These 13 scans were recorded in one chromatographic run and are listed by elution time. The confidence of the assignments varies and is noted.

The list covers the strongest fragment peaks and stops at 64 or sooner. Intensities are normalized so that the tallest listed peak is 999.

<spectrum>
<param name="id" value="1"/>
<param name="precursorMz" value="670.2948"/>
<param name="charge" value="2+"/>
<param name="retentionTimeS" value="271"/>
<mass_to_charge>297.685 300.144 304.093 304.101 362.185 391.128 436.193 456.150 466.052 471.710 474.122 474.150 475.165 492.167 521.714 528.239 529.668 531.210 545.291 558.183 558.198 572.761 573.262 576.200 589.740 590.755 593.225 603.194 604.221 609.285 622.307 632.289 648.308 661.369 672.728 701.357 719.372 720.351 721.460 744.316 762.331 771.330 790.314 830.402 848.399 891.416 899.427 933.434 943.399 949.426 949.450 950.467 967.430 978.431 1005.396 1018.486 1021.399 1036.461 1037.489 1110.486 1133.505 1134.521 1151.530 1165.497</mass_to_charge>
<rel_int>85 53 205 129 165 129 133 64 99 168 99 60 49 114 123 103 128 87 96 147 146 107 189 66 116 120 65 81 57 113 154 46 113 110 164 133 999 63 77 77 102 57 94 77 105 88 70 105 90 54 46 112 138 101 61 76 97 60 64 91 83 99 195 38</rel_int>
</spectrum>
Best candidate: (+57.02)-MDSTEPPYSQK 0.85
Backbone bonds with an ion: 6 of 10; Protein: Elongation factor 1-alpha 1 (Eef1a1, P10126)
Matched peaks: 719.372: y6; 304.093: b2; 1151.530: y10; 573.262: internal-PPYSQ; 622.307: y5; 701.357: y6-H2O; 391.128: b3; 492.167: b4; 848.399: y7; 1133.505: y10-H2O; 603.194: b5-H2O; 830.402: y7-H2O; 1018.486: y9-H2O; 949.450: y8

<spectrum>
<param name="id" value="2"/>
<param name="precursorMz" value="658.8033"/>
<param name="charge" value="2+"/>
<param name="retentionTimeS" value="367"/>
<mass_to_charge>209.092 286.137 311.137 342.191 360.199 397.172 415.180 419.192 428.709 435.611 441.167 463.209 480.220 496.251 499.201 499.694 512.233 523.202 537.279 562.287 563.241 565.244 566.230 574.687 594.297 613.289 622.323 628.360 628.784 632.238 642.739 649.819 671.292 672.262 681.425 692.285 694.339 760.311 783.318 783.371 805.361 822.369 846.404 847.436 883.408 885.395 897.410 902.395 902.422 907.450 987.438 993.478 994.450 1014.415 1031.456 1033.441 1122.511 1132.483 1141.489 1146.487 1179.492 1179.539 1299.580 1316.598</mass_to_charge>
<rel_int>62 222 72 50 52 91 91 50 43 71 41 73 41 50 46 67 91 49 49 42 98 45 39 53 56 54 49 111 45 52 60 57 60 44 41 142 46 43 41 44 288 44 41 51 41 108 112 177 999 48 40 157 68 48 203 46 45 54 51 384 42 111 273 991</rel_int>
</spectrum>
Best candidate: (+57.02)-IDEPLEGSEDR 0.85
Backbone bonds with an ion: 7 of 10; Protein: Heterogeneous nuclear ribonucleoprotein K (Hnrnpk, P61979)
Matched peaks: 902.422: y8; 1316.598: precursor; 1146.487: y10; 805.361: y7; 286.137: b2; 1031.456: y9; 692.285: y6; 885.395: y8-NH3; 563.241: y5; 512.233: b4; 415.180: b3; 397.172: b3-H2O; 419.192: y3; 565.244: y10-NH3++

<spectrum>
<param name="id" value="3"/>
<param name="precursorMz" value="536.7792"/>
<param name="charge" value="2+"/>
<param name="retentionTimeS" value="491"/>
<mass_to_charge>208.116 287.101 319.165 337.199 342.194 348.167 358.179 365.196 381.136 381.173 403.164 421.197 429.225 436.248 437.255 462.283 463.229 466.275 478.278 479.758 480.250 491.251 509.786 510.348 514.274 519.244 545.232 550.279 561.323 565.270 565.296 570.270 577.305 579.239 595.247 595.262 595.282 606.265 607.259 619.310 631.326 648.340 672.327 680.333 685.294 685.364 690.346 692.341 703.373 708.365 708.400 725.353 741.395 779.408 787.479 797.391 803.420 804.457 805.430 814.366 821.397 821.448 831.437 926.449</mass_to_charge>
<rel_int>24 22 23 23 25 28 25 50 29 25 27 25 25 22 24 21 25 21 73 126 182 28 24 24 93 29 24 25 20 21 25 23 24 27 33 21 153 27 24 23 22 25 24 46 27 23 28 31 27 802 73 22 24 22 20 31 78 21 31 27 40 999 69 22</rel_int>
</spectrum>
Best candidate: (+57.02)-GHLLDSFAR 0.85
Backbone bonds with an ion: 6 of 8; Protein: Xaa-Pro aminopeptidase 1 (Xpnpep1, Q6P1B1)
Matched peaks: 821.448: y7; 708.365: y6; 480.250: y4; 595.282: y5; 479.758: y8++; 478.278: b4; 365.196: b3; 680.333: b6; 463.229: y4-NH3; 337.199: a3

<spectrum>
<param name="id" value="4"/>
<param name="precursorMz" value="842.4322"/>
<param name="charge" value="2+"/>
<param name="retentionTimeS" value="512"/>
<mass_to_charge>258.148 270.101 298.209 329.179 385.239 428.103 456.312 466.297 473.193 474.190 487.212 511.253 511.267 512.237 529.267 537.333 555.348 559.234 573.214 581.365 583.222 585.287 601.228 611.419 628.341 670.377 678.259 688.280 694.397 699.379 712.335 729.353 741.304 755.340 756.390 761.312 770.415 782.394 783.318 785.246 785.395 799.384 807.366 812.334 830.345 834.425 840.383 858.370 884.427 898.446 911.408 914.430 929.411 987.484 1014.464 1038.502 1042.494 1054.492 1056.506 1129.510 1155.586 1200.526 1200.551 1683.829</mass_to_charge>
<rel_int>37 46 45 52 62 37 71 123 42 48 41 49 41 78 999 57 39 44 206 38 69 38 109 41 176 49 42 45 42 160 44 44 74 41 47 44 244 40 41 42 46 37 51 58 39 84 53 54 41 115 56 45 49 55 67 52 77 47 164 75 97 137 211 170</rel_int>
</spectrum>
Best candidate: unknown

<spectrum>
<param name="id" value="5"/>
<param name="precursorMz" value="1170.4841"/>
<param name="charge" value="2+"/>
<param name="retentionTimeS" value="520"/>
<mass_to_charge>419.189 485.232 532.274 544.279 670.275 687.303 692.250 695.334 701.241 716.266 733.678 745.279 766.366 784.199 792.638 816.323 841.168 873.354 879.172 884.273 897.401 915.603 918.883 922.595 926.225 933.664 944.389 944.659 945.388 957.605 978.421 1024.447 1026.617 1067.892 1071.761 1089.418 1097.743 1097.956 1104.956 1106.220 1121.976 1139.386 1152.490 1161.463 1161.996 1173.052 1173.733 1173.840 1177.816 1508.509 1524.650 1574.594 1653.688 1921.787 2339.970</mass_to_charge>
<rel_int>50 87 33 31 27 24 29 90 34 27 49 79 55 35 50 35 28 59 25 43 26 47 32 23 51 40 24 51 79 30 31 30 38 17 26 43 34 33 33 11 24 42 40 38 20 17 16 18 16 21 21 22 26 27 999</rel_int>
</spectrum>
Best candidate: (+57.02)-AQEVSDEGADQEEEAYLRED 0.70
Matched peaks: 2339.970: precursor; 695.334: y5; 485.232: b4; 873.354: b8; 766.366: y6; 419.189: y3; 1161.463: precursor-H2O++; 816.323: b7; 1097.956: y19-NH3++; 532.274: y4; 1024.447: y8; 1921.787: b17; 670.275: b6-NH3; 1653.688: y14; 687.303: b6; 944.389: b9; 1574.594: b14; 1524.650: y13; 1161.996: precursor-NH3++

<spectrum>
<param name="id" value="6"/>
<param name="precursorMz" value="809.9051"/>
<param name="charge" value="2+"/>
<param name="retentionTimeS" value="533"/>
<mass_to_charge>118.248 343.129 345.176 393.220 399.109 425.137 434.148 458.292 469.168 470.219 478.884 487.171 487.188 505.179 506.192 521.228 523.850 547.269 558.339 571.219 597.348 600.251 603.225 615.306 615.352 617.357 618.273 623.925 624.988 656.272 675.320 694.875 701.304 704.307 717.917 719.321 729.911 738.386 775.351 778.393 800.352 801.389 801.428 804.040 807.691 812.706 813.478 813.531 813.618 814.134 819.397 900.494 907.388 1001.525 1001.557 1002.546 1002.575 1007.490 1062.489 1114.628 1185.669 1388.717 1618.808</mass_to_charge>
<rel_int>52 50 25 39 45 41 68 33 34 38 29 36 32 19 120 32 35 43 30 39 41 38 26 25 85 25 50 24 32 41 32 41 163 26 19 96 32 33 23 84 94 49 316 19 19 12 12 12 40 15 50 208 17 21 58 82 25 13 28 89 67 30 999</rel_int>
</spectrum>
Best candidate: (+57.02)-SSDSALTVWGTGKPR 0.70
Matched peaks: 1618.808: precursor; 801.428: y7; 900.494: y8; 701.304: b7-H2O; 719.321: b7; 1114.628: y10; 615.352: y6; 434.148: b4; 1185.669: y11; 1001.557: y9; 618.273: b6; 801.389: precursor-NH3++; 597.348: y6-H2O; 600.251: b6-H2O; 487.171: b5-H2O; 558.339: y5; 505.179: b5

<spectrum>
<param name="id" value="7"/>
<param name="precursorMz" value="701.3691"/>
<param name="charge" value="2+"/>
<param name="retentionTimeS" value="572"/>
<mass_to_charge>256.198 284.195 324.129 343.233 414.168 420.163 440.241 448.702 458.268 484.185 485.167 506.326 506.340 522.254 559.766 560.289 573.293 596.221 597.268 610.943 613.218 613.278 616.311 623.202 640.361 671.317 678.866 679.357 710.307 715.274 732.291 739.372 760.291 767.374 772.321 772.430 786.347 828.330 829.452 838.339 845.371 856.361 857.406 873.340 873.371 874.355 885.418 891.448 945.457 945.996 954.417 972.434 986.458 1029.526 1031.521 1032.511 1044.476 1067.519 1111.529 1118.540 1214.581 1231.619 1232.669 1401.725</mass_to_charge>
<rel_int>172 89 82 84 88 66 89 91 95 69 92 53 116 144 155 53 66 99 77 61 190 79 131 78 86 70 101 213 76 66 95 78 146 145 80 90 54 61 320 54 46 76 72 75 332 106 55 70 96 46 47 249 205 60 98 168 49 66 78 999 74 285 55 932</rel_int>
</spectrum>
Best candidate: (+57.02)-LISSDGHEFIVK 0.85
Backbone bonds with an ion: 8 of 11; Protein: Elongin-C (Eloc, P83940)
Matched peaks: 1118.540: y10; 1401.725: precursor; 829.452: y7; 1231.619: y11; 256.198: a2; 559.766: y10++; 767.374: b7; 616.311: y11++; 506.340: y4; 1031.521: y9; 458.268: b4; 448.702: b8++; 772.430: y6; 284.195: b2; 440.241: b4-H2O; 343.233: a3; 324.129: internal-GHE; 739.372: a7; 1214.581: y11-NH3; 573.293: b5

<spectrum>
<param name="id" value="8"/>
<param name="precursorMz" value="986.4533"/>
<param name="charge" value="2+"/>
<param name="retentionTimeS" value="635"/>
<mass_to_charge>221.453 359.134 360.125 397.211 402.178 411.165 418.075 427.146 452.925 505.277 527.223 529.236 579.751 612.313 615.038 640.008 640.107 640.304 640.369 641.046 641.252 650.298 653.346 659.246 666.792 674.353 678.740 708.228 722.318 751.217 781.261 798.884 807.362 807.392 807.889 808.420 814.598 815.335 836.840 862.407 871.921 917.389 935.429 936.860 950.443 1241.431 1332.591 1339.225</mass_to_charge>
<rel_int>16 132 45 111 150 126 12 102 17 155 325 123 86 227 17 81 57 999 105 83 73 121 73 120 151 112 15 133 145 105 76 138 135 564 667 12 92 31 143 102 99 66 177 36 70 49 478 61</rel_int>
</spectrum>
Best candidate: (+57.02)-WDPAIPSC(+57.02)QADSGLQNR 0.40
Matched peaks: 640.304: b5; 807.889: y15++ M+1; 807.392: y15++; 1332.591: y12; 527.223: b4; 612.313: a5; 666.792: y12++; 798.884: y15-NH3++; 359.134: b2; 659.246: internal-PSC(+57.02)QAD; 674.353: y6

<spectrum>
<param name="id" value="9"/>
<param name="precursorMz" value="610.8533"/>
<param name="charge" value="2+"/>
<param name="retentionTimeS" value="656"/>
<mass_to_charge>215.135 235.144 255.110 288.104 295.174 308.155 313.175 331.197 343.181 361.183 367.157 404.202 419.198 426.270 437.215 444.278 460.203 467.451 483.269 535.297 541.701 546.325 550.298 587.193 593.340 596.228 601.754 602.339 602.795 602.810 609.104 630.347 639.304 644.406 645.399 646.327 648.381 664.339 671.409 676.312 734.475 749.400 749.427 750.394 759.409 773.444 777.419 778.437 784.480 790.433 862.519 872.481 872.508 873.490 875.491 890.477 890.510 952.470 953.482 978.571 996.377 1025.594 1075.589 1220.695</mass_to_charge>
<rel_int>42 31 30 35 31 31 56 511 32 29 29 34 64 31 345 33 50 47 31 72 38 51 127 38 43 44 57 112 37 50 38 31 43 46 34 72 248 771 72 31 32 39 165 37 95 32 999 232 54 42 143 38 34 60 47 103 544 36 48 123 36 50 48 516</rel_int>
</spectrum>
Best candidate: ELH(+57.02)INLIPSK 0.75
Matched peaks: 777.419: b6; 664.339: b5; 890.510: b7; 1220.695: precursor; 331.197: y3; 437.215: b3; 749.427: a6; 550.298: b4; 978.571: y8; 602.339: precursor-NH3++; 759.409: b6-H2O; 646.327: b5-H2O; 671.409: y6; 535.297: internal-LH(+57.02)IN; 419.198: b3-H2O; 873.490: b7-NH3; 784.480: y7; 546.325: y9++; 215.135: a2; 872.508: b7-H2O; 444.278: y4; 426.270: y4-H2O

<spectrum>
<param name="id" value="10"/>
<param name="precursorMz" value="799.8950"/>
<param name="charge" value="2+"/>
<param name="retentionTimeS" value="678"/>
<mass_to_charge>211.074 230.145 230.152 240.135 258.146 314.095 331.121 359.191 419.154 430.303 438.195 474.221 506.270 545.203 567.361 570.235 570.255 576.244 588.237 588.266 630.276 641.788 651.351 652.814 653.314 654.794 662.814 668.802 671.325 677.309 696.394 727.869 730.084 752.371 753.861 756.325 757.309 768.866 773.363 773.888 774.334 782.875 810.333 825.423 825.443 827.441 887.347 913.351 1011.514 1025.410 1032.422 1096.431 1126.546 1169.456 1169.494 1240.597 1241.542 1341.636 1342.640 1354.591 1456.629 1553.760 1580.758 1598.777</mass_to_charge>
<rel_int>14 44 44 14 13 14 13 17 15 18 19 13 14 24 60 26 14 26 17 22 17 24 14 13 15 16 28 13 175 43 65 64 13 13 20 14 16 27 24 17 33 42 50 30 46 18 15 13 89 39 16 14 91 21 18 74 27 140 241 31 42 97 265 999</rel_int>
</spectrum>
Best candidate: (+57.02)-SLTNDWEEHLAVK 0.75
Matched peaks: 1598.777: precursor; 671.325: y11++; 1341.636: y11; 1126.546: y9; 1011.514: y8; 1240.597: y10; 696.394: y6; 727.869: y12++; 567.361: y5; 825.443: y7; 230.152: a2; 677.309: b11++; 774.334: b6; 662.814: y11-NH3++; 576.244: b9-H2O++; 545.203: internal-NDWE; 641.788: b10++; 588.266: b5; 1169.494: b9; 430.303: y4; 359.191: b3; 757.309: b6-NH3; 1032.422: b8; 570.255: b5-H2O; 240.135: b2-H2O; 506.270: y8++; 756.325: b6-H2O; 258.146: b2; 668.802: b11-NH3++

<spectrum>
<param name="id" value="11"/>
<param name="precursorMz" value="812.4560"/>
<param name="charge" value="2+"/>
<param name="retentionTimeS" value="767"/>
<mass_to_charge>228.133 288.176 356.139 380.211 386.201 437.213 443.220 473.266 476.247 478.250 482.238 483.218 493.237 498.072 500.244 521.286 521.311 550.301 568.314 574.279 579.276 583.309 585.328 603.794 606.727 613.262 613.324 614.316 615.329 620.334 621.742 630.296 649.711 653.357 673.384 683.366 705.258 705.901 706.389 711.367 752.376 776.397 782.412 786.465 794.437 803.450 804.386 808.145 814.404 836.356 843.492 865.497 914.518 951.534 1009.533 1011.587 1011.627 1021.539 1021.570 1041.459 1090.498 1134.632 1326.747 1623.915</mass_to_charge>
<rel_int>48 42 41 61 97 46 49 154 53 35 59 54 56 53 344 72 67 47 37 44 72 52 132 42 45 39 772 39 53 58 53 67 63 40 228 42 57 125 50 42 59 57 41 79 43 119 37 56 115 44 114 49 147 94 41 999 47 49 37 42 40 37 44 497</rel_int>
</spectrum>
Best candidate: (+57.02)-LGASNLPAGISLPASAK 0.70
Matched peaks: 1011.587: y11; 613.324: b6; 500.244: b5; 673.384: y7; 473.266: y5; 914.518: y10; 585.328: a6; 803.450: precursor-H2O++; 843.492: y9; 386.201: b4; 951.534: b10; 786.465: y8; 482.238: b5-H2O; 483.218: b5-NH3; 1021.539: b11-NH3; 228.133: b2; 1134.632: b12-NH3

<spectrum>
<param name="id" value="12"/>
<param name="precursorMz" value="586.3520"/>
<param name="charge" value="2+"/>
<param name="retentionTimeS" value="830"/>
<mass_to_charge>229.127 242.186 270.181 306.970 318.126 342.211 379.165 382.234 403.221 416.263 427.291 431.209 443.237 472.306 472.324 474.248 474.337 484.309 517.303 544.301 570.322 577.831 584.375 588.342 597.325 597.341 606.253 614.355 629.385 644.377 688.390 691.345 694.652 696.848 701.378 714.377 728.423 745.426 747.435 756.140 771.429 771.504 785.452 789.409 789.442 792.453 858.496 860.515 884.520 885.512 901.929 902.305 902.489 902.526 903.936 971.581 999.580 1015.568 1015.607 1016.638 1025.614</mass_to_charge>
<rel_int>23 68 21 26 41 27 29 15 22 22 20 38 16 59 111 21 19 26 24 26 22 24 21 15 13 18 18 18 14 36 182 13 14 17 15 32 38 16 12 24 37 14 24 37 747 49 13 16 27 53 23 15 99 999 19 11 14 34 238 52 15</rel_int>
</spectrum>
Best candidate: IGVLTD(+57.02)IQKK 0.25 or IGVLTDIQK(+57.02)K 0.10
Matched peaks, assuming the first: 902.526: y7; 789.442: y6; 688.390: y5; 242.186: a3; 885.512: y7-NH3; 771.429: y6-H2O; 884.520: y7-H2O; 484.309: b5; 577.831: precursor-NH3++; 270.181: b3; 1025.614: b9

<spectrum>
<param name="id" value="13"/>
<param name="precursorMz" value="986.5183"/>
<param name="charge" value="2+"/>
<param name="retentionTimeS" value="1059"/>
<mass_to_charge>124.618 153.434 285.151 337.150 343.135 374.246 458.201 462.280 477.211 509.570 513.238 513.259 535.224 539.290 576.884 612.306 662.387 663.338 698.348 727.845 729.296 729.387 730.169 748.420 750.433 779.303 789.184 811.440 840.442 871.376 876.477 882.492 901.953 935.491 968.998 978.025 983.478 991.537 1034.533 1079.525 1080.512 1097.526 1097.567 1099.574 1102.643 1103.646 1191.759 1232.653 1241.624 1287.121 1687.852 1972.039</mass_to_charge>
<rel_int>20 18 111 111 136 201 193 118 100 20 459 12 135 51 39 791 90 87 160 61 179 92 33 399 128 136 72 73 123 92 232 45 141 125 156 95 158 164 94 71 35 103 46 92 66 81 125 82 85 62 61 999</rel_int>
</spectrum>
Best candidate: (+57.02)-LNNNVEELLQSSLSLGGK 0.40
Matched peaks: 1972.039: precursor; 612.306: b5; 513.238: b4; 748.420: y8; 876.477: y9; 374.246: y4; 983.478: b8; 343.135: internal-NNN; 285.151: b2; 978.025: precursor-NH3++; 1103.646: y11 M+1; 1079.525: b9-NH3; 1102.643: y11

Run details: Sample origin: Mus musculus. The study asks which proteins interact with or lie close to the radial spoke 3 protein CFAP91 in mouse testis and sperm. Testis lysates from wild-type mice and from Cfap91 knockout mice rescued with a CFAP91-BioID2-3xFLAG transgene were immunoprecipitated with anti-FLAG. Sperm from the same genotypes were biotin-labelled and streptavidin pull-downs were analysed by LC-MS/MS. Recorded for this sample: method: nanoLC-MS/MS, timsTOF Pro. Digestion was done with trypsin.